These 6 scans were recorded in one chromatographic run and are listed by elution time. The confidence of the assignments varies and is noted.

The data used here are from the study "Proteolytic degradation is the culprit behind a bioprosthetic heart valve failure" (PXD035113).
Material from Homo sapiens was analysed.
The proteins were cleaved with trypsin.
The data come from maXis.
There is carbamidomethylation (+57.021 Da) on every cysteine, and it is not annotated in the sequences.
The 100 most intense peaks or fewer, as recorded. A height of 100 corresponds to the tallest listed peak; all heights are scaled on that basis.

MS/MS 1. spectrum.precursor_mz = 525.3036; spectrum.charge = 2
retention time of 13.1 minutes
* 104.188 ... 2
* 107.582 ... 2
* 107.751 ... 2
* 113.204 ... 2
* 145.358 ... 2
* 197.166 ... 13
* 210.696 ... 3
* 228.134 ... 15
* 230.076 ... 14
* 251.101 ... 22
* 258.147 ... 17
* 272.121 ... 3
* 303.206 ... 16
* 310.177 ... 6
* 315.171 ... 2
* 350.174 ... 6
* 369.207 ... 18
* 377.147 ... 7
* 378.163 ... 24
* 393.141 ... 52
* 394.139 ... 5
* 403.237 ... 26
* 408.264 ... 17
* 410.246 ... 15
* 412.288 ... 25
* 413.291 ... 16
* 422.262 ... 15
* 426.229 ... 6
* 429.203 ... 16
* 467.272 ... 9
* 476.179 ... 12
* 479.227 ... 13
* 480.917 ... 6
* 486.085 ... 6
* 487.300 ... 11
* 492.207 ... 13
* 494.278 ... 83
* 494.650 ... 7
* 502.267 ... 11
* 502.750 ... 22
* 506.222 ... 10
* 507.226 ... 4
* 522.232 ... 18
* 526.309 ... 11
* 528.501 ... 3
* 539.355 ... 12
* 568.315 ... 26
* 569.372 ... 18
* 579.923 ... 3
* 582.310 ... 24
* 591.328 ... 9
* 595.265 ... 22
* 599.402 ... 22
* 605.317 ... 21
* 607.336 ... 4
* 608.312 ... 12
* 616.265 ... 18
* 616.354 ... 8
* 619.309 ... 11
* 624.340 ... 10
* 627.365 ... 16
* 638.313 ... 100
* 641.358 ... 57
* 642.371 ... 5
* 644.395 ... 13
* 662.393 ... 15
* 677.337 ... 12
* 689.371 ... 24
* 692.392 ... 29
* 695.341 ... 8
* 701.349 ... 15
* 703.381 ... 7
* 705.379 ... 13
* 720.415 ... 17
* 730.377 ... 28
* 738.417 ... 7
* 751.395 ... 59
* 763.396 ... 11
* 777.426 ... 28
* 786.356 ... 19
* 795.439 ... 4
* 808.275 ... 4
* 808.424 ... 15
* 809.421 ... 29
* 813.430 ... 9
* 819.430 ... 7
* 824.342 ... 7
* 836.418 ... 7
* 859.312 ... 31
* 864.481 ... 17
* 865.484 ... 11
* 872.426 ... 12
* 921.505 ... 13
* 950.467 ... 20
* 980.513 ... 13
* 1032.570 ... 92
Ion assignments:
638.313 y5
695.341 y6 +G
808.424 y7 +L
921.505 y8 +L
412.288 b4
258.147 y2-H2O
677.337 y6-H2O
Candidate: KLLGQFSEK (prob. 30%)

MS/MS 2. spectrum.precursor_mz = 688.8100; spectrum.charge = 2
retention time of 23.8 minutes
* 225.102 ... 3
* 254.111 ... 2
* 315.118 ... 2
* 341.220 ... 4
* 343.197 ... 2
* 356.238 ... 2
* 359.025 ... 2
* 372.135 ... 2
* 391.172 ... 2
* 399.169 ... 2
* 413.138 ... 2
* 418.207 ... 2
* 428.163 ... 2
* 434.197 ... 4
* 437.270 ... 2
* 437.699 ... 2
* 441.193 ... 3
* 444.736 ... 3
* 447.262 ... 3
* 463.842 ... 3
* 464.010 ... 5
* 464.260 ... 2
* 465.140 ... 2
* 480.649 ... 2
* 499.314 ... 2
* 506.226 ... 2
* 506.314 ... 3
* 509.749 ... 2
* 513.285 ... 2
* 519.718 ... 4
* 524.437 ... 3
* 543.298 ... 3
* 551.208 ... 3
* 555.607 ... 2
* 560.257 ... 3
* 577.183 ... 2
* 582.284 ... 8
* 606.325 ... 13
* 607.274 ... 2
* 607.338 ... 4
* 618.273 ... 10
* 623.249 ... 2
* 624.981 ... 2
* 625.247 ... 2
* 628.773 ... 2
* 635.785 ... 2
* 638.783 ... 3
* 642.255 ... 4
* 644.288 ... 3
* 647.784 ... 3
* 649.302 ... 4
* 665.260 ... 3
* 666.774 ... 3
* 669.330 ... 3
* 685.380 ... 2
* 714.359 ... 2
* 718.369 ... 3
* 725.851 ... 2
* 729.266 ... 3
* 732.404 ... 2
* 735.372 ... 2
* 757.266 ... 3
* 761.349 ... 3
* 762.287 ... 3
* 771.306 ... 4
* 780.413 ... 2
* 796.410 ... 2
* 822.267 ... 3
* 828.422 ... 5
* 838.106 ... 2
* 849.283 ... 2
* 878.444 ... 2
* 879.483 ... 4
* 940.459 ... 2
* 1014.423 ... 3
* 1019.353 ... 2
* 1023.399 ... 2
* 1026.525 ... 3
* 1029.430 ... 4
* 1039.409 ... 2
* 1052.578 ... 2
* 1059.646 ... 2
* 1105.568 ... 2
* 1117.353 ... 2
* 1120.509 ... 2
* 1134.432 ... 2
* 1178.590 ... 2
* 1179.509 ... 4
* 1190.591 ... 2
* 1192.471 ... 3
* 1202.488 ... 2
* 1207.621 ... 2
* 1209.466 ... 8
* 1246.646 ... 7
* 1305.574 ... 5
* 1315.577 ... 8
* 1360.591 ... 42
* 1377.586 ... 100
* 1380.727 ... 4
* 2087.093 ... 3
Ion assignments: no ion series assigned
Candidate: unknown

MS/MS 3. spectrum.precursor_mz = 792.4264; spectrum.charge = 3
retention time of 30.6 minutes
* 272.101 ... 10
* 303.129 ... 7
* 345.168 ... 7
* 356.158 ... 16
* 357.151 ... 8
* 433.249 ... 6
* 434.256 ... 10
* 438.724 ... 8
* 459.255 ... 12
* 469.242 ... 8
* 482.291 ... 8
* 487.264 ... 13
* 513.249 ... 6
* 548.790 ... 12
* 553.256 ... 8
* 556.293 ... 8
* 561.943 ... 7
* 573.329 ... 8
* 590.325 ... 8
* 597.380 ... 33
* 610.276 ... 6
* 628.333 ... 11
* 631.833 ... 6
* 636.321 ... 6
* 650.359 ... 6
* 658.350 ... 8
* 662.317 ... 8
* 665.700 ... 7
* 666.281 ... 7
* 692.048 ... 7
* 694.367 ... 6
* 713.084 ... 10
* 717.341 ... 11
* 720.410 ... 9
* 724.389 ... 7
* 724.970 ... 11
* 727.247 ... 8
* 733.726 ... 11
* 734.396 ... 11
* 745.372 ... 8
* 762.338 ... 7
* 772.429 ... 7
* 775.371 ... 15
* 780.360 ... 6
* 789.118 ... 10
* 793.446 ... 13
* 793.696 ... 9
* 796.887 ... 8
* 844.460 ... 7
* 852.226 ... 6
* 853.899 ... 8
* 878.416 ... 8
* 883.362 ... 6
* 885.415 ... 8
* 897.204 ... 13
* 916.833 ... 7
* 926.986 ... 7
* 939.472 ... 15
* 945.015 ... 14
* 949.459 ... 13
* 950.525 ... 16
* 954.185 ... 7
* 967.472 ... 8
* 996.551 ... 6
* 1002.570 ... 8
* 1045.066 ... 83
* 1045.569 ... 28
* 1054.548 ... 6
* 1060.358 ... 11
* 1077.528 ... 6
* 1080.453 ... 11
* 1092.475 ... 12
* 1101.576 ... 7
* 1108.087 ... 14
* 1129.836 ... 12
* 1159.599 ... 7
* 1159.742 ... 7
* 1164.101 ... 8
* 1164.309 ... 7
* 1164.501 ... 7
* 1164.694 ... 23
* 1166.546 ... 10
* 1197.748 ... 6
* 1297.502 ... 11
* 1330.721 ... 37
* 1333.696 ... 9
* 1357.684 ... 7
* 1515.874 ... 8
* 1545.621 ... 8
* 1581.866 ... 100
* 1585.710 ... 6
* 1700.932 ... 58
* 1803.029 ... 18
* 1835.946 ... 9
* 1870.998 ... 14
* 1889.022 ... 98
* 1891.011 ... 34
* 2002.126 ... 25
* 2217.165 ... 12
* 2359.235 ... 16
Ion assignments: no ion series assigned
Candidate: no peptide assigned

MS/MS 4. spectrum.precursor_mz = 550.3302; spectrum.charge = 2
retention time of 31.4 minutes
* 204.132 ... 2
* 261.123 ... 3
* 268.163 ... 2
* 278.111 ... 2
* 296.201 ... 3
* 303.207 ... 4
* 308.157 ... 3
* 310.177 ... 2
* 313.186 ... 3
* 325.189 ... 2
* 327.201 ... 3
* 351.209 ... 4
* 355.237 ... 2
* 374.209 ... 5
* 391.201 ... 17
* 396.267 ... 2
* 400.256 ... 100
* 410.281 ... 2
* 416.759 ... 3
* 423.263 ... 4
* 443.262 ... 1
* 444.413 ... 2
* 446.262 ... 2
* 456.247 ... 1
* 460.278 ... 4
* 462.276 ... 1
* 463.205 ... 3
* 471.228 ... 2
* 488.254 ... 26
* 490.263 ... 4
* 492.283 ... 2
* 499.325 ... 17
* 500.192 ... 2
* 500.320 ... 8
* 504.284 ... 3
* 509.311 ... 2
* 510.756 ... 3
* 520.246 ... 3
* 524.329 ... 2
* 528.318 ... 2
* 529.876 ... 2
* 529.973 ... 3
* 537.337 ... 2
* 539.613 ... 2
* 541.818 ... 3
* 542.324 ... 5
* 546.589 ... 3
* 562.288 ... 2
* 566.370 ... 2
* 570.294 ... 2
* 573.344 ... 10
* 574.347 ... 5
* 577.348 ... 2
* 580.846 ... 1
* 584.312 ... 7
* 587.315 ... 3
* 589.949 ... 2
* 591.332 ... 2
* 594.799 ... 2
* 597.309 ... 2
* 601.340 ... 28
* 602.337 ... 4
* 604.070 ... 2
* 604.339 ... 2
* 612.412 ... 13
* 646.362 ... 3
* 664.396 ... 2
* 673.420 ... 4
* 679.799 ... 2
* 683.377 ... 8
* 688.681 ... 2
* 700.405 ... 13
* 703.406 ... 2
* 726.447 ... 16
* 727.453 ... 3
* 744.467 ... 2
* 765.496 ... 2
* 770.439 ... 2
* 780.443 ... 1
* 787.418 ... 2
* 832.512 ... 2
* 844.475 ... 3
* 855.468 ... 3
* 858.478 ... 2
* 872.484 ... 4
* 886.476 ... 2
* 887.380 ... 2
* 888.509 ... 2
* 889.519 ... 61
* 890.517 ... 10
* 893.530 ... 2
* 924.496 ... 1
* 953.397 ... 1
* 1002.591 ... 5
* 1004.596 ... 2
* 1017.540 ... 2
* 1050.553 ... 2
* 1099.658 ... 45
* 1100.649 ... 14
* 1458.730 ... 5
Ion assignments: no ion series assigned
Candidate: unknown

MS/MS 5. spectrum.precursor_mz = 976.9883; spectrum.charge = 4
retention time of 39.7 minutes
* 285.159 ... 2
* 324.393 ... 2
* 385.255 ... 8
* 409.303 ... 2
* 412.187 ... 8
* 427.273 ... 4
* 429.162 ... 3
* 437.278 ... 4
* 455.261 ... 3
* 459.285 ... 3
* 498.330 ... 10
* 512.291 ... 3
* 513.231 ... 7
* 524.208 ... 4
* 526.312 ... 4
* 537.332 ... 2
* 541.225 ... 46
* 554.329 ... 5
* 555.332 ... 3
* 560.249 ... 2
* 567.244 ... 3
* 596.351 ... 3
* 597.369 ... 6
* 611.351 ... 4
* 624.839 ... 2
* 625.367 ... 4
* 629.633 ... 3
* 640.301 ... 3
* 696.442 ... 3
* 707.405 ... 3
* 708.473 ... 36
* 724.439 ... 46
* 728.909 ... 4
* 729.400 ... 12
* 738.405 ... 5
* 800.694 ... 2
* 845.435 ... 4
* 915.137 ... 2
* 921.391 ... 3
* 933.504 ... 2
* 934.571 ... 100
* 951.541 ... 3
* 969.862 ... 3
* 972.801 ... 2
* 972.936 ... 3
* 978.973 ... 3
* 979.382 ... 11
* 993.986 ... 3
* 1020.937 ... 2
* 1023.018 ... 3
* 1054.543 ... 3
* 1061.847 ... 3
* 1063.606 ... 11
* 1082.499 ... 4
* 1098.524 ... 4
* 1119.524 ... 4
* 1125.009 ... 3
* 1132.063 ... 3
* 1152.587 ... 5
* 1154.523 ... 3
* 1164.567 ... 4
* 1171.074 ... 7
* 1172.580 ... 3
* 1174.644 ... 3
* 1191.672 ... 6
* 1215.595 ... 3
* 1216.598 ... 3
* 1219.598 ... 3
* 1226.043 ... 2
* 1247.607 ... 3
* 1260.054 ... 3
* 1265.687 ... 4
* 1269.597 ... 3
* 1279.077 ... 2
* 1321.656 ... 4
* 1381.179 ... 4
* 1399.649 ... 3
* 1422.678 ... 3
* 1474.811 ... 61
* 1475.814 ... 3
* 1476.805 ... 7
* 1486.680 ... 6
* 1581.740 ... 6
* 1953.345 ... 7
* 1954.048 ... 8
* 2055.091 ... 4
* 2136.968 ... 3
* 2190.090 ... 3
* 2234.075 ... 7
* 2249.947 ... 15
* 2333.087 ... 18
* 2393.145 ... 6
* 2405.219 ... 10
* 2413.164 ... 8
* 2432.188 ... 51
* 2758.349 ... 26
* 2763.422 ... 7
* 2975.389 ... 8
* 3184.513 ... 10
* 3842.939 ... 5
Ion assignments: no ion series assigned
Candidate: unassigned

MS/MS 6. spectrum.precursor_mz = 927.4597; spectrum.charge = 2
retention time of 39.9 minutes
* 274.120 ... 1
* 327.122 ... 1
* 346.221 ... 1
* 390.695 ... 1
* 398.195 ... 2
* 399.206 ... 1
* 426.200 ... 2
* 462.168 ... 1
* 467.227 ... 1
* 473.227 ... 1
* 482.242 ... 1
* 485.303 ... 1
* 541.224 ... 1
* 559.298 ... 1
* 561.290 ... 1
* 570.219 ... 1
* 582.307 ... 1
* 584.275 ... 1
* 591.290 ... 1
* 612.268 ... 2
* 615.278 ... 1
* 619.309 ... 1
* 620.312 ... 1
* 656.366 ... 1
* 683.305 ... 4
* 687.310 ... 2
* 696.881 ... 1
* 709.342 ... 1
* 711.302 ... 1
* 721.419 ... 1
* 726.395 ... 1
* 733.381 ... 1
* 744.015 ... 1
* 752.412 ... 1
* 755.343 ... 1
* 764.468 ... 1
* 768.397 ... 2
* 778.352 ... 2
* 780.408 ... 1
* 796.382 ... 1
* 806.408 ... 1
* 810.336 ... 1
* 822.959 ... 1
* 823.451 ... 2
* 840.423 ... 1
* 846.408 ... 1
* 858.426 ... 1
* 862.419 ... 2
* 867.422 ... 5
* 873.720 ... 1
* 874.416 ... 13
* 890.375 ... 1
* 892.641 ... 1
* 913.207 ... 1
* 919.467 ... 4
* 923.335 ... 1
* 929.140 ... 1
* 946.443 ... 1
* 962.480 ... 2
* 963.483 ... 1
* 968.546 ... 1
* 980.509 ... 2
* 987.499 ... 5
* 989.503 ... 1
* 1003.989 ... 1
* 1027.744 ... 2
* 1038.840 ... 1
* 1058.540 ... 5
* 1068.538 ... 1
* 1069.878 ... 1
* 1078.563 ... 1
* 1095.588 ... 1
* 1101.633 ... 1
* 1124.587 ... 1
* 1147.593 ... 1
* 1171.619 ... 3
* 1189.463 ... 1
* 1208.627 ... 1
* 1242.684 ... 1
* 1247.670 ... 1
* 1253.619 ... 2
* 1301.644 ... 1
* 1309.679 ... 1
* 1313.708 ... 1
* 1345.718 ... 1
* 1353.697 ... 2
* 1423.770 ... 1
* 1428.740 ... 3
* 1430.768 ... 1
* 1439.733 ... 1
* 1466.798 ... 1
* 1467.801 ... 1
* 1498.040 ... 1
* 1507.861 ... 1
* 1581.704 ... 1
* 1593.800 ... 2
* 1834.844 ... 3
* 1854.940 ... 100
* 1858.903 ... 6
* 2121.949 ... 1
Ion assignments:
482.242 y4
874.416 y8
987.499 y9 +L
1058.540 y10 +A
1171.619 y11 +L
1242.684 y12 +A
1313.708 y13 +A
1428.740 y14 +D
426.200 b4
541.224 b5 +D
612.268 b6 +A
683.305 b7 +A
796.382 b8 +L
867.422 b9 +A
980.509 b10 +L
840.423 b17²⁺
962.480 b10-H2O
963.483 b10-H2O+i
Candidate: PDNVDAALALPAHSYSGR (prob. 90%)